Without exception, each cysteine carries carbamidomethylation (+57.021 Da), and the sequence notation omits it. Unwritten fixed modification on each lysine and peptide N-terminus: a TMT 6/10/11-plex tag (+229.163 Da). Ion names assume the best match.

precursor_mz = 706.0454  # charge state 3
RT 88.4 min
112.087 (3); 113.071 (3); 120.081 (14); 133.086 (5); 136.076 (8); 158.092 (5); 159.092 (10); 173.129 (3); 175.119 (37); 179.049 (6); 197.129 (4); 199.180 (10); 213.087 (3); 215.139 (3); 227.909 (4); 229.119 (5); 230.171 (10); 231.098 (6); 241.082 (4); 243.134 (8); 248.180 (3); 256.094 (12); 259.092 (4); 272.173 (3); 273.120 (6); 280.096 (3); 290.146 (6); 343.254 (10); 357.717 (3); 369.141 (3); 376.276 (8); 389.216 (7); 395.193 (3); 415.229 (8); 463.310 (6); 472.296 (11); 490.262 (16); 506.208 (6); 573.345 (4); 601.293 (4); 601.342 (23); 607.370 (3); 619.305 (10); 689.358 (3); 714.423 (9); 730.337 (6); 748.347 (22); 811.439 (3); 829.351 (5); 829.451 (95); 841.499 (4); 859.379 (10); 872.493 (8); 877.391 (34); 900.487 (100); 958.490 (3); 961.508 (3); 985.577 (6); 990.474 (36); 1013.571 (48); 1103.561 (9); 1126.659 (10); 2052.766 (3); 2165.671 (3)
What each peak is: y1 175.119, y2 290.146, y3 389.216, y4 490.262, y5 619.305, y6 748.347, y7 877.391, y8 990.474, y9 1103.561, b1 343.254, b2 472.296, b3 601.342, b4 714.423, b5 829.451, b6 900.487, b7 1013.571, b8 1126.659, y1-NH3 158.092, y2-NH3 273.120, y5-H2O 601.293, y6-H2O 730.337, y7-H2O 859.379, b5-H2O 811.439, a3 573.345, a6 872.493, a7 985.577, int. ET-H2O 213.087, int. EL-CO 215.139, int. LD 229.119, int. ET 231.098, int. EE-H2O 241.082, int. EL 243.134, int. EE 259.092, imm(R-NH3) 112.087, tag ion 230.171
Sequence: LEELDALLLEEETVDR
Certainty: confident
Also possible: none in contention
Precursor error: -0.3 ppm; Protein: Proline-rich protein 14 (PRR14, Q9BWN1); Organism: Homo sapiens; Neutral mass: 2115.114 Da

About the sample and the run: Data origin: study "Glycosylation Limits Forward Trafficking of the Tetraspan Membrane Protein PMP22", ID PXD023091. The sample was prepared from Homo sapiens. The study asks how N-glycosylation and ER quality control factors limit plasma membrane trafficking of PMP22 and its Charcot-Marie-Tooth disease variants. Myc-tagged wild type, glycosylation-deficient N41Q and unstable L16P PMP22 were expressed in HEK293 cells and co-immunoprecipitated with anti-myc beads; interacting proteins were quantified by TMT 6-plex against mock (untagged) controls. Sample details: strain: HEK293; material: cell lysate; treatment: anti-myc co-immunoprecipitation (PMP22 bait); extract: anti-myc immunoprecipitate; method: TMT 6-plex, MudPIT LC-MS/MS. The peptides come from proteins digested with trypsin. The peptide ions were fragmented by HCD.